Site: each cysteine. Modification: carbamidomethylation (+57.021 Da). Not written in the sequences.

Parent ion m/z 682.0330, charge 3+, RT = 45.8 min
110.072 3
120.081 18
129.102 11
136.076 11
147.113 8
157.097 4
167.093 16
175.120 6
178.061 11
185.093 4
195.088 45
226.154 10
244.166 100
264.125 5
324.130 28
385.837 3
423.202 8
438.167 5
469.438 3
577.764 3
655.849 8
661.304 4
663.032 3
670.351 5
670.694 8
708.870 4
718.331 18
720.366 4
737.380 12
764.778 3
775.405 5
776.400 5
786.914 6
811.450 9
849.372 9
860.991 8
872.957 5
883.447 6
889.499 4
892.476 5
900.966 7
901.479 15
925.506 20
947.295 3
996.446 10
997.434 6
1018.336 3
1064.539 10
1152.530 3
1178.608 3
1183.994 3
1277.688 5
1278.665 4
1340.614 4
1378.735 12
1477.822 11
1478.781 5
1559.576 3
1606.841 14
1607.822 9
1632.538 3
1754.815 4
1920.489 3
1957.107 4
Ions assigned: 147.11 (y1); 244.17 (y2); 811.45 (y14++); 860.99 (y15++); 925.51 (y16++); 663.03 (y17+++); 195.09 (b2); 324.13 (b3); 423.20 (b4); 655.85 (b12++); 737.38 (b13++); 786.91 (b14++); 900.97 (b16++); 129.10 (y1-H2O); 226.15 (y2-H2O); 167.09 (a2); 157.10 (int. PS-CO); 185.09 (int. PS); 110.07 (immonium H); 136.08 (immonium Y)
Putative peptide: GHEVTVLRPSAYYVLDPK
Reliability: 0.90
Formula: C94H146N24O27
Monoisotopic mass: 2043.0789 Da
Precursor error: -0.9 ppm
Backbone bonds with an ion: 9 of 17
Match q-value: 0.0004

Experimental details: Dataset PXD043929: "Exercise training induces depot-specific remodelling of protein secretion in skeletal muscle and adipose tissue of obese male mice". The sample is from Mus musculus. Proteins were proteolysed with trypsin.